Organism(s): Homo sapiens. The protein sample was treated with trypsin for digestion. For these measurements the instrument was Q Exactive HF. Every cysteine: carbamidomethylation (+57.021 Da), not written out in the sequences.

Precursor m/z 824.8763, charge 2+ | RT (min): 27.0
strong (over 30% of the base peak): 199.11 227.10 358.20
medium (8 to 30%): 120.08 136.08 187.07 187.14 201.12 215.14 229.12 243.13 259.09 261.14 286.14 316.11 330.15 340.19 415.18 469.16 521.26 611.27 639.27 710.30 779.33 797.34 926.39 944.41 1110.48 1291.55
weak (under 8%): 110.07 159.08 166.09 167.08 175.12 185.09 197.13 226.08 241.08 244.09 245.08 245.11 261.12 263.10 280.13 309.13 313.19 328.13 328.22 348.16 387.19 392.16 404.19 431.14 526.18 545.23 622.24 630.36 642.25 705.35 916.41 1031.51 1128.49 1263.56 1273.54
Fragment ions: 261.14 y(2) | 358.20 y(3) | 521.26 y(4) | 705.35 y(6) | 309.13 b(3) | 469.16 b(4) | 526.18 b(5) | 639.27 b(6) | 710.30 b(7) | 797.34 b(8) | 944.41 b(9) | 1128.49 b(11) | 1291.55 b(12) | 243.13 y(2)-H2O | 340.19 y(3)-H2O | 622.24 b(6)-NH3 | 779.33 b(8)-H2O | 926.39 b(9)-H2O | 1110.48 b(11)-H2O | 1273.54 b(12)-H2O | 611.27 a(6) | 916.41 a(9) | 1263.56 a(12) | 159.08 AS internal | 167.08 PS-H2O internal | 185.09 PS internal | 199.11 PE-CO internal | 227.10 PE internal | 261.12 YP internal | 330.15 PSY-H2O internal | 348.16 PSY internal | 110.07 H immonium | 120.08 F immonium | 136.08 Y immonium
Sequence: GNHCGIASFPSYPEI
ID confidence: 0.99
Mods: only the fixed ones
Elemental formula: C73H105N19O23S
Calculated monoisotopic mass: 1647.7351 Da
Precursor error: +1.8 ppm
Cleavages seen: 10 of 14
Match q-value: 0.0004
Observed mass: 1647.738 Da
Order not fixed by the main ion series: G1-H3, P10-S11, E14-I15